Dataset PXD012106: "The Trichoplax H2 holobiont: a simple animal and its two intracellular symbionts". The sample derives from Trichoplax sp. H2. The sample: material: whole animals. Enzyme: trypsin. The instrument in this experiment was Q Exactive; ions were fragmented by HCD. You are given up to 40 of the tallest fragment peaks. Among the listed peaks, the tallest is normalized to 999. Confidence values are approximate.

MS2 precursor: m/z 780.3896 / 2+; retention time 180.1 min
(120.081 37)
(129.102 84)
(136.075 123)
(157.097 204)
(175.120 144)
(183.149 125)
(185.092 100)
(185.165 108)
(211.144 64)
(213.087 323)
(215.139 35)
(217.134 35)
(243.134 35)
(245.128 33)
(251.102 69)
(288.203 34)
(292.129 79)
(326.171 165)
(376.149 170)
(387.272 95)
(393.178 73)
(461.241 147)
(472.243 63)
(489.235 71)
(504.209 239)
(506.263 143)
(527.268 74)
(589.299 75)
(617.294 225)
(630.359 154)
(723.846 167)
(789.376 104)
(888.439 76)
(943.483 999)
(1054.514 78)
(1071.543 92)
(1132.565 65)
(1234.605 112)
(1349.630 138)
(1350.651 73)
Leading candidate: LPDYQPTDQDVLR
Est. probability: 99%
Modifications: none
Theoretical neutral mass: 1558.7627 Da
Matched intensity: 78%
Cleavages seen: 9 of 12
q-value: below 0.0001
Protein: Guanine nucleotide-binding protein G(s) subunit alpha (TRIADDRAFT_35829, B3RVD7)
Residues: 167-179
Observed mass: 1558.765 Da
Identified fragments: 136.075 (imm(Y)); 175.120 (y1); 183.149 (a2); 185.092 (int PD-CO); 211.144 (b2); 213.087 (int PD); 288.203 (y2); 292.129 (int YQ); 326.171 (b3); 376.149 (int PDY); 387.272 (y3); 461.241 (a4); 472.243 (y8^2+); 489.235 (b4); 504.209 (int PDYQ); 527.268 (y9-H2O^2+); 589.299 (a5); 617.294 (b5); 630.359 (y5); 723.846 (y12^2+); 943.483 (y8); 1054.514 (y9-NH3); 1071.543 (y9); 1234.605 (y10); 1349.630 (y11)